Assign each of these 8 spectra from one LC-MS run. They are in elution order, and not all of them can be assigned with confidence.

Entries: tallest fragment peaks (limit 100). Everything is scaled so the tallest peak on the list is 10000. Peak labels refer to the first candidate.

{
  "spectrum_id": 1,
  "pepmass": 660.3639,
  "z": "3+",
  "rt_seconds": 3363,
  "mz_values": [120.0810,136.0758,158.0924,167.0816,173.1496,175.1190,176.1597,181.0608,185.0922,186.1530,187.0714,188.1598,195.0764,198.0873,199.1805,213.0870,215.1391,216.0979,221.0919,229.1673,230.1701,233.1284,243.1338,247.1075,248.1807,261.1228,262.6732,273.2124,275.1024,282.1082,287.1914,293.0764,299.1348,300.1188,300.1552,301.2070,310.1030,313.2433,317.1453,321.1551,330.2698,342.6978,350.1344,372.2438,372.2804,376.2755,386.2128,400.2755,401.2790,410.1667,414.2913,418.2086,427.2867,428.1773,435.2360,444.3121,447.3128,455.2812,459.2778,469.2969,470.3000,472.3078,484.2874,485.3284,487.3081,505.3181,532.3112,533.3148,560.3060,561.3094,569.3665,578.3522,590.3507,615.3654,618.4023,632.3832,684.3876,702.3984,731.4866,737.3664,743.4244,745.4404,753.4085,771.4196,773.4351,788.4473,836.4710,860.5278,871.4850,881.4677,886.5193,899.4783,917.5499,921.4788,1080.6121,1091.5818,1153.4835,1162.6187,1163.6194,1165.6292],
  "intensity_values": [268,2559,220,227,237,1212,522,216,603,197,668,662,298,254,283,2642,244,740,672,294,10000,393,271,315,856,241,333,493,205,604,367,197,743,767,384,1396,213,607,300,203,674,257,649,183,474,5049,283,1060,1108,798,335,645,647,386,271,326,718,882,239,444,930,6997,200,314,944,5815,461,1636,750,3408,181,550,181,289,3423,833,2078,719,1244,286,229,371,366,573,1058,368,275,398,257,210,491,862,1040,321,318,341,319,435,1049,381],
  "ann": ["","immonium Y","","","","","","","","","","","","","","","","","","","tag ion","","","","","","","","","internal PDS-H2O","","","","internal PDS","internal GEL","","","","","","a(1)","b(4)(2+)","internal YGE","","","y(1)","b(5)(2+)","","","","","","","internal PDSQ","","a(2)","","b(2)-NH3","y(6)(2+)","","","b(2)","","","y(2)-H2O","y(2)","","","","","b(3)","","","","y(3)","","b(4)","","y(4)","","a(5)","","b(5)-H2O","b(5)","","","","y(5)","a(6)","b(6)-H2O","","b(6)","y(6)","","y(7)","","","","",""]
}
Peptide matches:
1) K(tmt)NPDSQYGELIEK(tmt), probability 98%
Precursor error: -4.0 ppm; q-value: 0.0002

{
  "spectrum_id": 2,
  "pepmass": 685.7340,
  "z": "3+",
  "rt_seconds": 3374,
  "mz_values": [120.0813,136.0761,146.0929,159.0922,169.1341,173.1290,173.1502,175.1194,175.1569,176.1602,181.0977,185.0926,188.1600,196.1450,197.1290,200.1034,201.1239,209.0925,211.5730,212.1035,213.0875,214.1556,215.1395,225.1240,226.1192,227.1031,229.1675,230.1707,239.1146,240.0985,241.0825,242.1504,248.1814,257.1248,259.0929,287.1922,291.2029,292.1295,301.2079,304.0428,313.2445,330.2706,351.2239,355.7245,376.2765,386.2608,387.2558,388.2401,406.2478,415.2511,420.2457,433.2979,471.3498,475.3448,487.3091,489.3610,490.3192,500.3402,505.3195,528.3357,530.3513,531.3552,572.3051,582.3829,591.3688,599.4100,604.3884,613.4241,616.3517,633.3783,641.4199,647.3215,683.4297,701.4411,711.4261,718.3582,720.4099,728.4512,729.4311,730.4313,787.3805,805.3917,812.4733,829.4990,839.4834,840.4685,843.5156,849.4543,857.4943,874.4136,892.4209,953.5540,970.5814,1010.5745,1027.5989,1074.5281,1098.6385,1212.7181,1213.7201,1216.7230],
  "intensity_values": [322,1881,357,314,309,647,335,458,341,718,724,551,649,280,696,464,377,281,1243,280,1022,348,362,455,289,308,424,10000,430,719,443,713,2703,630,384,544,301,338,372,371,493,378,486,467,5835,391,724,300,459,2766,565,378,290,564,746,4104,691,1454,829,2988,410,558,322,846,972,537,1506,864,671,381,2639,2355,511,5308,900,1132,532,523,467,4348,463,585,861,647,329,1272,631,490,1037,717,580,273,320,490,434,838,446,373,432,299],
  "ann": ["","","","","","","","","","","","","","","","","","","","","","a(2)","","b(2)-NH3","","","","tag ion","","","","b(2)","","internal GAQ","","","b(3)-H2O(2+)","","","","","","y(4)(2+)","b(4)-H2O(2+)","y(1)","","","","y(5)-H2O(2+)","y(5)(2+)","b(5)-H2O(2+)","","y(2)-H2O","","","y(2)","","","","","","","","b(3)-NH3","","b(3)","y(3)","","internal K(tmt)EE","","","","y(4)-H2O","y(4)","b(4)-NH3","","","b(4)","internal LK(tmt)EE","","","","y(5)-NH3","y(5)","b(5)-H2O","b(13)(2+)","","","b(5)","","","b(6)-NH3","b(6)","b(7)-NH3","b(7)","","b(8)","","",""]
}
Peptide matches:
1) QLK(tmt)EELGAQQPDLK(tmt), probability 99%
Precursor error: +1.2 ppm; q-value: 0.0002

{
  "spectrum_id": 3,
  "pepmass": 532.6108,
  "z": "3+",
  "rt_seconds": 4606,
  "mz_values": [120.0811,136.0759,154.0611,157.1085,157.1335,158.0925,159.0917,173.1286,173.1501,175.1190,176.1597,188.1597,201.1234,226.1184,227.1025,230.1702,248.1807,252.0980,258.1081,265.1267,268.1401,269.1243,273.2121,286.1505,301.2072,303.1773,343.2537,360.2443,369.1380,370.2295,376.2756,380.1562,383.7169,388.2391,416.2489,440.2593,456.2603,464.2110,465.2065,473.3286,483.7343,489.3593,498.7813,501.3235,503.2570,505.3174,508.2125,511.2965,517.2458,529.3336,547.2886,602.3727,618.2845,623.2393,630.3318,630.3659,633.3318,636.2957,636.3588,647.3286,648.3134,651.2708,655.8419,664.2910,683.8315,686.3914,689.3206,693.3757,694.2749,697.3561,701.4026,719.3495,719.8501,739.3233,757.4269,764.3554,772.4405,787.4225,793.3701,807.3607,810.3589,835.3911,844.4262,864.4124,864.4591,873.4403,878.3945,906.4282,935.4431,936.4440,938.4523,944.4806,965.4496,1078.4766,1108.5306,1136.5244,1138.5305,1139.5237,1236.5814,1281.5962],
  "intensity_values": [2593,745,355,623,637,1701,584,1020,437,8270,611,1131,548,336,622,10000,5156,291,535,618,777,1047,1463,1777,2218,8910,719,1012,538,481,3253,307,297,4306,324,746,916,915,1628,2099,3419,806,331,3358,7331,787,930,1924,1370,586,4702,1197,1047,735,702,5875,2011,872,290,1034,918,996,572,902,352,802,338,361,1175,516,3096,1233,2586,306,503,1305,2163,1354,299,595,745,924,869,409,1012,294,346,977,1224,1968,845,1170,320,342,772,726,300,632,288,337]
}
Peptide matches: none found

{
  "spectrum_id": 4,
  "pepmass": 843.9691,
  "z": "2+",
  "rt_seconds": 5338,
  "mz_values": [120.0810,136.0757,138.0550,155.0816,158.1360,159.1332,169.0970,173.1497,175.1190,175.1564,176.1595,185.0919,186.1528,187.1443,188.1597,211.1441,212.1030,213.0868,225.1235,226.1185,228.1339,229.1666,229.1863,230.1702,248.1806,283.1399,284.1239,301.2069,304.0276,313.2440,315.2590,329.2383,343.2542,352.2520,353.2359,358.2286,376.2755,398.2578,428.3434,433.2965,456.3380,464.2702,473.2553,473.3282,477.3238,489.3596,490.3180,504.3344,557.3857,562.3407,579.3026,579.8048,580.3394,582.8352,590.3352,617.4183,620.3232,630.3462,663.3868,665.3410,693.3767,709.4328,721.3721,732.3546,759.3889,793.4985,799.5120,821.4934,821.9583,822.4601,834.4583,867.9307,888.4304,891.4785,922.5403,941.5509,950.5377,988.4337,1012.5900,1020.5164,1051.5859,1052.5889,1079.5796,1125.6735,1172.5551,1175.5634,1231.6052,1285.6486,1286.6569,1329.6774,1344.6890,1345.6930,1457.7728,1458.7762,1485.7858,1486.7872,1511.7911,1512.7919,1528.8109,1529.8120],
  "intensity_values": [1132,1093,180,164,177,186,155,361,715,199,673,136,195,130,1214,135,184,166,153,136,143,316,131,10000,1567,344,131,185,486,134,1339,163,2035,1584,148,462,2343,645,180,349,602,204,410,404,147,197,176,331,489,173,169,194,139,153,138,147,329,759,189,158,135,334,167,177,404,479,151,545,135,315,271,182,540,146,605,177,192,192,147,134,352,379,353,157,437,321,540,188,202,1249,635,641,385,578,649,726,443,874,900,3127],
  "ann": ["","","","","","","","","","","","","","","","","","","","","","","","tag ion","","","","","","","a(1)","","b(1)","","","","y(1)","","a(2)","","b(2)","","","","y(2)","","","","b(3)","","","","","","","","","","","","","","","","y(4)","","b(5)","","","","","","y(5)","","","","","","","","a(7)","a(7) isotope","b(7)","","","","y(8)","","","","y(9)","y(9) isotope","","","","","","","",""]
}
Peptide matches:
1) (tmt)-LITLEEEMTK(tmt) with a sodium ion in place of a proton (+21.982 Da) (unlocalised), probability 90%

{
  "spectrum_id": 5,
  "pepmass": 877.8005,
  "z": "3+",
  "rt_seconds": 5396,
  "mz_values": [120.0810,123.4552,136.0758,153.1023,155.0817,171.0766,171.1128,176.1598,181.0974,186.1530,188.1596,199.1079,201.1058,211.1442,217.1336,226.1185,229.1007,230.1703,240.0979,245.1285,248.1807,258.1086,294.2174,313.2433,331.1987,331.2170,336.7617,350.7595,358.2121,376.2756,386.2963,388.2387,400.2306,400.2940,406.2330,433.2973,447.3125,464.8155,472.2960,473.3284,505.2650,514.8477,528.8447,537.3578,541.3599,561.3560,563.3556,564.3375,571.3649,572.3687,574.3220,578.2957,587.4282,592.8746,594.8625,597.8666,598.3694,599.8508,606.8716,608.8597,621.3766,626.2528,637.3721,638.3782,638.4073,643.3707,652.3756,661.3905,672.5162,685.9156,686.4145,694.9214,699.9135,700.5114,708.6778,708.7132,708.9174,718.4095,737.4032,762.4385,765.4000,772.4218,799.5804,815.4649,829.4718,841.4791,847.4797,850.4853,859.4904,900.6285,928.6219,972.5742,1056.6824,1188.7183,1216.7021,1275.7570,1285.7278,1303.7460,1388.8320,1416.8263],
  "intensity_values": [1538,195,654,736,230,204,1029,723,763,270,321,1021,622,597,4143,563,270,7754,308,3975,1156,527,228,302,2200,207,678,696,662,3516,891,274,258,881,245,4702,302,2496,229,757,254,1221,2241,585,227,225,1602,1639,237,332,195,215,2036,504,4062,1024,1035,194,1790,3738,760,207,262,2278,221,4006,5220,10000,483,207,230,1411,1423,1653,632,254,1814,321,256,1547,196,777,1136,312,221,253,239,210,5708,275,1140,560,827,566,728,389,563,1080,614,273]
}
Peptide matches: none found

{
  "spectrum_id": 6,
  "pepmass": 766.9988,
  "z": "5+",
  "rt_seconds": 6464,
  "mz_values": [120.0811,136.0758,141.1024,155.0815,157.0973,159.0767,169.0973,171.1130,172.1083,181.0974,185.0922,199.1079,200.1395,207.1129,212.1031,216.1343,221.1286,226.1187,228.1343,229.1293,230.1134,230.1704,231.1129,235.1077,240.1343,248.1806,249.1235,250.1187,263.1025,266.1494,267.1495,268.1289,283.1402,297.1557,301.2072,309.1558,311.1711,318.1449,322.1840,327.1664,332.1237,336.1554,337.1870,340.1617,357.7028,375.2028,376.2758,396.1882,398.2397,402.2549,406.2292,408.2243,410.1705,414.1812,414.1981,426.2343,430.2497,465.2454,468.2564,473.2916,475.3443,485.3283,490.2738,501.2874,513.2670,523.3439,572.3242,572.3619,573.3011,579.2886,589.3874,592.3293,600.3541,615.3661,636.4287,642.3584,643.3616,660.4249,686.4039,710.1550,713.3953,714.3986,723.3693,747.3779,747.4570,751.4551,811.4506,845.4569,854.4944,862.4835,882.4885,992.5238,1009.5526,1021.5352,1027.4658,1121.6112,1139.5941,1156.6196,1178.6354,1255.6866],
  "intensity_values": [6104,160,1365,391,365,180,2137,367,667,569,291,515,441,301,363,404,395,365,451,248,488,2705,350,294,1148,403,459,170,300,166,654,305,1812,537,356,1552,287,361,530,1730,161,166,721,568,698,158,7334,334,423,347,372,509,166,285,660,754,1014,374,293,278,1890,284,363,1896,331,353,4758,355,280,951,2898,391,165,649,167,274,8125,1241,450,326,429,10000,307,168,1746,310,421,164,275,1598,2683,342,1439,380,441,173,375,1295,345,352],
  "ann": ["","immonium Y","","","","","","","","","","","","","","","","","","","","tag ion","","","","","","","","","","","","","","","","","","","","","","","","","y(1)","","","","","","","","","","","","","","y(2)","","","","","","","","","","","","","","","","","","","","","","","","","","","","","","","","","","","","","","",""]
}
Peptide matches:
1) (tmt)-RHQRDLVDPSGWLSLDDSLIYDNEGDQVK(tmt) picked at isotope +2, probability 25%
2) something else, probability 75%

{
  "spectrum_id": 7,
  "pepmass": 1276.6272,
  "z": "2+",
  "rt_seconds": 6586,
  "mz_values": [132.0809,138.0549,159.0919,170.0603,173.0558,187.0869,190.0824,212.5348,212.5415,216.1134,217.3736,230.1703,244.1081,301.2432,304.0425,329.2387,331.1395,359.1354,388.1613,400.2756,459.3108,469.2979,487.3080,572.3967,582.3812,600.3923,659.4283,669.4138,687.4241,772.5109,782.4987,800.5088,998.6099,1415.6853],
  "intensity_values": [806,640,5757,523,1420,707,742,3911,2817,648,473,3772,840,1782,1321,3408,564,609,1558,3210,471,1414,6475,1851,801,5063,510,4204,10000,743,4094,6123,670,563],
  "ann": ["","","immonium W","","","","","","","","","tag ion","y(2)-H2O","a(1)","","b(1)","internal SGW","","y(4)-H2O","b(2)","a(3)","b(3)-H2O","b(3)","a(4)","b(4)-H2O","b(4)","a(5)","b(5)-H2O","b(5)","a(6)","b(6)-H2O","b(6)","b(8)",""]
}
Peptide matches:
1) (tmt)-VASISLPTSC(cam)ASAGTQC(cam)LISGWG, probability 90%
Precursor error: -8.4 ppm; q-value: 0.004; Termini: one end was not made by the enzyme

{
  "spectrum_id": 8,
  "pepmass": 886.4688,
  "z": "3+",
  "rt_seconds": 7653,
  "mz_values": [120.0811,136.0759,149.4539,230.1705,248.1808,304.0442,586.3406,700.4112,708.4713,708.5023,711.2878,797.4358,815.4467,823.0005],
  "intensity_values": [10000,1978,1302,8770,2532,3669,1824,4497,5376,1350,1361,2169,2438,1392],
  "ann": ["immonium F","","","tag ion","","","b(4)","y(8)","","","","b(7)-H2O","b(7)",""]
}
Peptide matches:
1) (tmt)-GLGEAGTFLGC(cam)SVFFAIAAAVAAAR picked at isotope +1, probability 60%
2) something else, probability 40%

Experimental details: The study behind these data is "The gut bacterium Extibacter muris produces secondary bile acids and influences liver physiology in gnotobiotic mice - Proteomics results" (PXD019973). The biological source of the sample is Mus musculus. Sample conditions: material: liver. Protein cleavage by trypsin. The instrument in this experiment was Q Exactive HF.